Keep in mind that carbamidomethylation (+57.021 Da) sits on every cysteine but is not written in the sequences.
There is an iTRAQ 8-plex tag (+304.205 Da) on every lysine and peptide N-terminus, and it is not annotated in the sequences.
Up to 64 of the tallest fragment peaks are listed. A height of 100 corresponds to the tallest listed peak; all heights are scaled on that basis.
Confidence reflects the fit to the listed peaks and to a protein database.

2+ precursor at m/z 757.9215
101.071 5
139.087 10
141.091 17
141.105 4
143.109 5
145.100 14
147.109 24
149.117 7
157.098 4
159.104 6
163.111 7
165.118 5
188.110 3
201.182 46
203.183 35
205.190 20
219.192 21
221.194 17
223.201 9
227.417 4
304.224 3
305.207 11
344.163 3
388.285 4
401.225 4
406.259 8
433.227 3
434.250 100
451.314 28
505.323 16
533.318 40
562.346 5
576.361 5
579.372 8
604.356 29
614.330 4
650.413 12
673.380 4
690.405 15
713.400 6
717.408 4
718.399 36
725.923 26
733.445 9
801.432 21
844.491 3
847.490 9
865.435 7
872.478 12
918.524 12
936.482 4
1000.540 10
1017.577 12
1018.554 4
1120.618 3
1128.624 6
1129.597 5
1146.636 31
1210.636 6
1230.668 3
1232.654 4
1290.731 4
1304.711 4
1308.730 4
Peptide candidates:
#1 EVANM[+15.9949]AQK (prob. 0.99)
Mods: oxidation on M5
Elemental formula: C50[13C]14H111N17[15N]2O20S
Explained intensity: 49%
Bonds covered: 7 of 7
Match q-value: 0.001
Residues the ladder does not order: none
What each peak is:
434.250  b1
533.318  b2
718.399  b4
604.356  b3
451.314  y1
725.923  precursor-CH4SO++
801.432  b5-CH4SO
505.323  a2
690.405  a4
650.413  y3
918.524  y6-CH4SO
847.490  y5-CH4SO
733.445  y4-CH4SO
406.259  a1
579.372  y2
865.435  b5
576.361  a3
101.071  Imm-Q
562.346  y2-NH3
936.482  b6

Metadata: Organism: Capra hircus. Sample conditions: strain: Anhui white goat; material: ovary; itraq mix: prepubertal and pubertal ovaries. Protease used: trypsin. MS instrument: Q Exactive HF.